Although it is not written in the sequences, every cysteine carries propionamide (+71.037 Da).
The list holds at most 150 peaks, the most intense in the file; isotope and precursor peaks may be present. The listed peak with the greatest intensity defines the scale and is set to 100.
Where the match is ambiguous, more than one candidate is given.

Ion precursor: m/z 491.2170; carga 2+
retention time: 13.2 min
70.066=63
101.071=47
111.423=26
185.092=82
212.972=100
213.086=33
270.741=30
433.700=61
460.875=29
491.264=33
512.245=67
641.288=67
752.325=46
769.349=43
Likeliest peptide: DPQESSYR 99%
PTMs: none
Chemical formula: C40H60N12O17
Theoretical neutral mass: 980.4199 Da
Precursor error: -0.5 ppm
Explained intensity: 70%
Bonds covered: 4 of 7
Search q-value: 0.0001
Taxon: Bos taurus
Precursor neutral mass: 980.419 Da
Stretches of unproven order: S5-R8
Annotated peaks: 185.092 a2, 641.288 y5, 512.245 y4, 70.066 immonium P, 433.700 y7²⁺, 101.071 immonium Q, 752.325 y6-NH3, 769.349 y6, 213.086 b2

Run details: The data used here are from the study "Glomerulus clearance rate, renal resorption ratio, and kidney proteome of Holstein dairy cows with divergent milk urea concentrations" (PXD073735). Taxon: Bos taurus. Experimental condition: strain: German Holstein; material: kidney cortex and medulla; medium: total mixed ration, 15% crude protein. The digesting enzyme was trypsin. The peptides were measured on Q Exactive HF.